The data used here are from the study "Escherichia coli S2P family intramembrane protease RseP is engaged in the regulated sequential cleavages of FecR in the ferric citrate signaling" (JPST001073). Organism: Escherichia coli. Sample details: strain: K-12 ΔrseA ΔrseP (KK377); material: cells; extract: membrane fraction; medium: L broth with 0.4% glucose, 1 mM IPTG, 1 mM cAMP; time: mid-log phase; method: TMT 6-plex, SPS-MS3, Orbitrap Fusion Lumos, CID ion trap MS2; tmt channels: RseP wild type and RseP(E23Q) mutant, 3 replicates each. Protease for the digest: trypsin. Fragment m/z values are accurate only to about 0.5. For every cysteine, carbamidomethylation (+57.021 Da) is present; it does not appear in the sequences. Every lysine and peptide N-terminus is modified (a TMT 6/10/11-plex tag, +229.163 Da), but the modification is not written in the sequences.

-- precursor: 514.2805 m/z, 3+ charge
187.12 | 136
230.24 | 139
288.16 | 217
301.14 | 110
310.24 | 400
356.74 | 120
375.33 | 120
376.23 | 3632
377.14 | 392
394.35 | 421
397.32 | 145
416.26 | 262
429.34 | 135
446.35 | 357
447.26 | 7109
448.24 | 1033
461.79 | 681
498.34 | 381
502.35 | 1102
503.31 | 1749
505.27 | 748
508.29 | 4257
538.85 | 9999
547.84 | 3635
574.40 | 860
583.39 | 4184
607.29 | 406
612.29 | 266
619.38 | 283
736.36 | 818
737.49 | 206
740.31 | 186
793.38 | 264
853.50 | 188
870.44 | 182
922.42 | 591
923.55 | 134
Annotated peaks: 310.24 (y4²⁺), 376.23 (y1), 377.14 (y1 isotope), 394.35 (y6-H2O²⁺), 447.26 (y2), 448.24 (y2 isotope), 461.79 (b6²⁺), 503.31 (b7-H2O²⁺), 508.29 (b2), 538.85 (b8-H2O²⁺), 547.84 (b8²⁺), 574.40 (b9-H2O²⁺), 583.39 (b9²⁺), 607.29 (b3), 619.38 (y4), 736.36 (b4), 737.49 (b4 isotope), 793.38 (b5), 922.42 (b6), 923.55 (b6 isotope)
Possible sequences:
* DYVEGETAAK [0.99]
Modifications: only the fixed ones
Monoisotopic mass: 1539.8186 Da
Error: +0.7 ppm
Matched intensity: 90%
Backbone bonds with an ion: 7 of 9
Source protein: Bifunctional aldehyde-alcohol dehydrogenase AdhE (adhE, P0A9Q8)
Taxon: Escherichia coli
Neutral mass: 1539.820 Da
Residues the ladder does not order: D1-Y2, T7-A8